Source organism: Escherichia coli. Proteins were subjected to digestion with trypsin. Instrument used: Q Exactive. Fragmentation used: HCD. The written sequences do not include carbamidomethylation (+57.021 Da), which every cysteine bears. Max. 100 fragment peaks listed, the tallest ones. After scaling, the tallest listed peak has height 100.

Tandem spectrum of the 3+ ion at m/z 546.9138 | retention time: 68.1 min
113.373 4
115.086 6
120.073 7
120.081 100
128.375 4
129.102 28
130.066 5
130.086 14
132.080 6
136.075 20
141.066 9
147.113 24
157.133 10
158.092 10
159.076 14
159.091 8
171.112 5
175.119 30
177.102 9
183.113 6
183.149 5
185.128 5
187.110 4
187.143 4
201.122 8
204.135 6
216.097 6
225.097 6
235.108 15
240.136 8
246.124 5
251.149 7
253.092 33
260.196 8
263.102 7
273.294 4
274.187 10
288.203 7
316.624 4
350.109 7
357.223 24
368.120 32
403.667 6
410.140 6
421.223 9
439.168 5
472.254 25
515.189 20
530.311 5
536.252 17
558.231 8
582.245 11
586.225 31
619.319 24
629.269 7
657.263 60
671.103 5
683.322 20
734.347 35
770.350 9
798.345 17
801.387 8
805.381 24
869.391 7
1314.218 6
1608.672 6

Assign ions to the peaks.
175.119 y(1) +R | 274.187 y(2) +V | 421.223 y(3) +M(ox) | 536.252 y(4) +D | 683.322 y(5) +F | 798.345 y(6) +D | 253.092 b(2) +DH | 368.120 b(3) +D | 515.189 b(4) +F | 586.225 b(5) +A | 657.263 b(6) +A | 770.350 b(7) +I | 158.092 y(1)-NH3 | 357.223 y(3)-CH4SO | 472.254 y(4)-CH4SO | 619.319 y(5)-CH4SO | 734.347 y(6)-CH4SO | 805.381 y(7)-CH4SO | 350.109 b(3)-H2O | 225.097 a(2) | 558.231 a(5) | 629.269 a(6) | 157.133 AI-CO internal | 185.128 AI internal | 235.108 DF-CO internal | 263.102 DF internal | 410.140 FDM(ox) internal | 120.081 immonium F

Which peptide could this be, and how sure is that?
DHDFAAIADFDM(ox)VR
Confidence: secure